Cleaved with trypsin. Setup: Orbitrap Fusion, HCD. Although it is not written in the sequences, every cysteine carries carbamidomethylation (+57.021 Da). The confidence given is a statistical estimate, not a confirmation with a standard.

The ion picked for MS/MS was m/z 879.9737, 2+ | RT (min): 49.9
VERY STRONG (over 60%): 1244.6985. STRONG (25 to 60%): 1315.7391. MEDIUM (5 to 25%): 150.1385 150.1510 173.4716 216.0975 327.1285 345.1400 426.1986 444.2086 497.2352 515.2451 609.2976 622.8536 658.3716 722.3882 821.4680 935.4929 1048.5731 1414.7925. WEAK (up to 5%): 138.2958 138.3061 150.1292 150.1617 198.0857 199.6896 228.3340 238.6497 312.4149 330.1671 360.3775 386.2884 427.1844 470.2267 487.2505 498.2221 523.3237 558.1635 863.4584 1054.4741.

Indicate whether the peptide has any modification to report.
Negative.

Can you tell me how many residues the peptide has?
It has 17 residues.

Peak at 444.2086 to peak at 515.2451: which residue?
They sit 71.0365 apart, and that matches alanine (A) (residue mass 71.0371).

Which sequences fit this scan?
1) NTEVAPVINVLNAGYGK: very high

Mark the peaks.
198.09 b2-18 | 216.10 b2 | 327.13 b3-18 | 330.17 int. TEV | 345.14 b3 | 426.20 b4-18 | 427.18 b4-17 | 444.21 b4 | 487.25 a5 | 497.24 b5-18 | 498.22 b5-17 | 515.25 b5 | 523.32 int. PVINV | 609.30 y6 | 622.85 y12(2+) | 658.37 y13(2+) | 722.39 y7 | 935.49 y9 | 1048.57 y10 | 1244.70 y12 | 1315.74 y13 | 1414.79 y14

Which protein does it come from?
60S ribosomal protein L27/L28 (rpl28b, B6K0J0), residues 94 to 110; it is shared, with other genes numbering 1.

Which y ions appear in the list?
y6, y7, y9, y10, y12, y13 and y14.

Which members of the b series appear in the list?
b2, b3, b4 and b5.

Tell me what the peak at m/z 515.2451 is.
That peak, m/z 515.2451, is b5: the first 5 residues (NTEVA), charge 1+.